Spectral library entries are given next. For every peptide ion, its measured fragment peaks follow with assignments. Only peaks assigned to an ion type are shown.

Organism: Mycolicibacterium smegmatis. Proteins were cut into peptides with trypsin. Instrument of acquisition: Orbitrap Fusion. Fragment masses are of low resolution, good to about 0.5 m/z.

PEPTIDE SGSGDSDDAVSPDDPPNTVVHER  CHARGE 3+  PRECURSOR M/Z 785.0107
145.1 4 b2
175.1 12 y1
204.0 2 a3
232.1 4 b3
386.1 10 b5-H2O
441.2 7 y3
476.3 20 y8^2+
524.9 100 y9^2+
540.4 21 y4
639.5 10 y5
679.4 16 y12-H2O^2+
688.3 10 y12^2+
722.4 6 y6-H2O
740.4 15 y6
854.5 10 y7
874.7 4 y16^2+
951.5 20 y8
952.5 12 y8 M+1
1030.6 3 y9-H2O
1048.5 27 y9
1049.5 10 y9 M+1
1163.6 9 y10
1164.5 3 y10 M+1
Confidence: confident, 99%